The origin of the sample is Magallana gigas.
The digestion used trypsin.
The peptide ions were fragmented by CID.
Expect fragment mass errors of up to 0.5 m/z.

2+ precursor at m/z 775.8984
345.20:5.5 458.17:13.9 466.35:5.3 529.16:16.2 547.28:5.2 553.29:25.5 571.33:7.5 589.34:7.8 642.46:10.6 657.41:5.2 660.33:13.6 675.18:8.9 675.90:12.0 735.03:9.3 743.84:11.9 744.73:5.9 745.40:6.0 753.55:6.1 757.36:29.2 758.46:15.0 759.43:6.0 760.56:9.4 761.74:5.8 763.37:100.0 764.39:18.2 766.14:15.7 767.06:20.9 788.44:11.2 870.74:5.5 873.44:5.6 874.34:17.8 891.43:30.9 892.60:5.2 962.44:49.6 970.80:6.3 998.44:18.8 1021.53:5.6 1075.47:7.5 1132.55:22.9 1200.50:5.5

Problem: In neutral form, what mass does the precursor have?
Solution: Result 1549.782 Da; calc: (m/z − 1.00728) × 2.

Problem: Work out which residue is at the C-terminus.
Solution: Lysine (K)

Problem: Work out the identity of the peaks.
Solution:
458.17,b(5)-H2O
466.35,y(4)
553.29,y(5)
571.33,b(6)-H2O
589.34,b(6)
642.46,b(7)-H2O
660.33,b(7)
675.90,y(13)²⁺
745.40,y(7)-H2O
763.37,y(7)
764.39,y(7) M+1
767.06,precursor-H2O²⁺
788.44,b(8)
873.44,y(8)-H2O
874.34,y(8)-NH3
891.43,y(8)
892.60,y(8) M+1
962.44,y(9)
998.44,b(10)
1075.47,y(10)
1132.55,y(11)
1200.50,b(12)

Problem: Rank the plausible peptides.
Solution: ISFAGLAQPISDGM(+15.99)K
Assignment confidence: confident

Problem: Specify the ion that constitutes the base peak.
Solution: The identity of the m/z 763.37 peak is y(7): the last 7 residues (PISDGMK), charge 1+.

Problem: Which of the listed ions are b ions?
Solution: b6, b7, b8, b10 and b12.